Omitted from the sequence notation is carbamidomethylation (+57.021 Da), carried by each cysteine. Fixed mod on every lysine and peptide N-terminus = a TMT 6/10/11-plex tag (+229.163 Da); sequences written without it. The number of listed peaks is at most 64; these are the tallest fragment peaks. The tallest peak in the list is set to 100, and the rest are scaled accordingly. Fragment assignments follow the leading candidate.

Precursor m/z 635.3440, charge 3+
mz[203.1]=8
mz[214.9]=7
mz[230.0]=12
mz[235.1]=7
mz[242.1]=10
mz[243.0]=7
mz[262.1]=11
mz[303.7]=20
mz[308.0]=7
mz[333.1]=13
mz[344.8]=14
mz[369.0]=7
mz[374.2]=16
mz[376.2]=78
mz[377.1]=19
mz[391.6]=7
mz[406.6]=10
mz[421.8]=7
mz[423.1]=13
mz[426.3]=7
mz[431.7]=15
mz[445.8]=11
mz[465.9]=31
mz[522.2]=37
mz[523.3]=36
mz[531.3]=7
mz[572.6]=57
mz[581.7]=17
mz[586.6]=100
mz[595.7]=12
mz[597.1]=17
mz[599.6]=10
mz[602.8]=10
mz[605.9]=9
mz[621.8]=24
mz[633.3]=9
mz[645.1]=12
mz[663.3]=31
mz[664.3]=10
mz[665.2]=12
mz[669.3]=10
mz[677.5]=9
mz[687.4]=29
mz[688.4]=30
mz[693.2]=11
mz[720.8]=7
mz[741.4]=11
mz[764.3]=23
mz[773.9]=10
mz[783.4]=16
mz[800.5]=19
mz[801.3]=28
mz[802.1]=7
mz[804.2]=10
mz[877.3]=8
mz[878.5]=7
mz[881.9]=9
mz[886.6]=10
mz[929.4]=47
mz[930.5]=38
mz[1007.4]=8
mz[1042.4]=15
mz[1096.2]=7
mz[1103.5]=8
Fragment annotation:
376.2 y1
523.3 y2
262.1 y2²⁺
431.7 y5²⁺
687.4 b4
800.5 b5
929.4 b6
1042.4 b7
522.2 b7²⁺
572.6 b8²⁺
303.7 y3-H3PO4²⁺
663.3 y4-H3PO4
669.3 b4-H2O
783.4 b5-NH3
602.8 precursor-H3PO4³⁺
377.1 y1+i
664.3 y4-H3PO4+i
Assignment: IQDTIEITGT[Phospho]FK
Posterior probability: 0.95
Next best: IQDTIEIT[Phospho]GTFK - 0.05
Too few site-determining ions to place the modification firmly.
Modified residues: phosphorylation on T10; Chemical formula: C77[13C]8H141N16[15N]2O28P; Theoretical neutral mass: 1903.0109 Da; Precursor mass error: -0.4 ppm; Matched intensity: 41%; Bond coverage: 7 of 11; Taxon: Homo sapiens; Precursor neutral mass: 1903.010 Da; Stretches of unproven order: I1-T4, G9-T10

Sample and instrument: The analysed material came from Homo sapiens. The sample: material: liver biopsy; clinical group: chronic hepatitis C virus infection; treatment: before and after direct-acting antiviral therapy mixed in TMT plex. Acquisition instrument: Orbitrap Fusion. MS2 resolution: low (0.5 m/z tolerance).